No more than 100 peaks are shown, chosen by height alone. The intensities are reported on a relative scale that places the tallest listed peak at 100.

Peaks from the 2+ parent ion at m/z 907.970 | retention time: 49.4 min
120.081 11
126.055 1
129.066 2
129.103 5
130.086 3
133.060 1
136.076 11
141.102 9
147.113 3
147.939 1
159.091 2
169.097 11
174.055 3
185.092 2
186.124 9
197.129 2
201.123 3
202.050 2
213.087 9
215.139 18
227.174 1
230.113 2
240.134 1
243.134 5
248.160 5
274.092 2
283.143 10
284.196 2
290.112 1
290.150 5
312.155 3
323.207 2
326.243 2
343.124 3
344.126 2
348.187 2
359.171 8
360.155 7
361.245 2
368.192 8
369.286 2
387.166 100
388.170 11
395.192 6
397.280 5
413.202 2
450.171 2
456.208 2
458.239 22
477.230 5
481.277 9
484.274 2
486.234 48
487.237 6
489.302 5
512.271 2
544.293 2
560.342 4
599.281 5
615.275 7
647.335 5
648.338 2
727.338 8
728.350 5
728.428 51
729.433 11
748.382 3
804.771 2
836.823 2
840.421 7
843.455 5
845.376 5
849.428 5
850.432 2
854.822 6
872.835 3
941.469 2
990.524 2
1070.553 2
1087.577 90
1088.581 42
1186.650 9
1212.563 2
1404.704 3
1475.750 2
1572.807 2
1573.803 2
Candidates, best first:
1. EIPAW[Dioxidation]VPFDPAAQITK (good)
Chemical formula: C85H127N19O25
Monoisotopic mass: 1813.9251 Da
Explained intensity: 68%
From protein: Zinc-alpha-2-glycoprotein (AZGP1, P25311)
Residues: 150-165
Taxon: Homo sapiens
Precursor neutral mass: 1813.925 Da
Residues the ladder does not order: E1-I2, P10-A11
Peak labels: y1 (147.113); y2 (248.160); y3 (361.245); y4 (489.302); y5 (560.342); y7 (728.428); y8 (843.455); y9 (990.524); y10 (1087.577); y10++ (544.293); y11 (1186.650); y12 (1404.704); y13 (1475.750); y14 (1572.807); b2 (243.134); y1-H2O (129.103); y1-NH3 (130.086); y10-NH3 (1070.553); a2 (215.139); int PAA (240.134); int PFD (360.155); int PAAQ (368.192); int PAW[Dioxidation] (387.166); int PAAQI (481.277); int PAW[Dioxidation]V (486.234); int PFDPAA (599.281); immonium F (120.081); immonium W (159.091); int PAW[Dioxidation] M+1 (388.170); int PAW[Dioxidation]V M+1 (487.237); y7 M+1 (729.433); y10 M+1 (1088.581); y14 M+1 (1573.803)

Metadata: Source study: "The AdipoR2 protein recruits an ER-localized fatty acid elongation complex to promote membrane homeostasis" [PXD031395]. The study covers Caenorhabditis elegans and Homo sapiens. Enzymatic digestion was performed using trypsin. Acquired with HCD fragmentation.